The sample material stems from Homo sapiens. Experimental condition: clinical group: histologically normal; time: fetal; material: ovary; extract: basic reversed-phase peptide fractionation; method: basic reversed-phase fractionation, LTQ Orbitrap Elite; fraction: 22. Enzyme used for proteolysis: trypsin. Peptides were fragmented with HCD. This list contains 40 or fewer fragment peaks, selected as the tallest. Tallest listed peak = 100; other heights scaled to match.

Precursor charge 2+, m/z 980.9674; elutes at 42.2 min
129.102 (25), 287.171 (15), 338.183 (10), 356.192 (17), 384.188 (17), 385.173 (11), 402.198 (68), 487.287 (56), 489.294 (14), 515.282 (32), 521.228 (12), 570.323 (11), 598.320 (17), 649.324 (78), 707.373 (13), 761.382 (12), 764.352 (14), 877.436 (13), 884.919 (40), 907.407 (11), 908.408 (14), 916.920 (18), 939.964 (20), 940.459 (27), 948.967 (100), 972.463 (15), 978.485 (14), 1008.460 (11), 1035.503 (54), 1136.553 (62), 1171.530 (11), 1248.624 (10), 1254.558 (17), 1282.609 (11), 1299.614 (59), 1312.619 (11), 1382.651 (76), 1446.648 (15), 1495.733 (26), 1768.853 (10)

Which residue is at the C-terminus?
Lysine, K.

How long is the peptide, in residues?
It has 16 residues.

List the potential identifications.
KGTDIM[Oxidation]YTGTLDC[Carbamidomethyl]WRK 0.99

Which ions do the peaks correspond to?
129.102 (y1-18), 287.171 (b3), 384.188 (b4-18), 385.173 (b4-17), 402.198 (b4), 487.287 (a5), 489.294 (y3), 515.282 (b5), 598.320 (b6-64), 649.324 (y4), 761.382 (b7-64), 764.352 (y5), 877.436 (y6), 884.919 (y15-64^2), 916.920 (y15^2), 948.967 (precursor-64^2), 972.463 (precursor-17^2), 978.485 (y7), 1035.503 (y8), 1136.553 (y9), 1299.614 (y10), 1312.619 (b12), 1382.651 (y11-64), 1446.648 (y11), 1495.733 (y12-64)

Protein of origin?
ADP/ATP translocase 2 (SLC25A5, P05141), residues 245 to 260.

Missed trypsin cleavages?
2, after K1 and R15.

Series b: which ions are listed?
b3, b4, b5 and b12.

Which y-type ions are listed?
y3, y4, y5, y6, y7, y8, y9, y10, y11 and y15.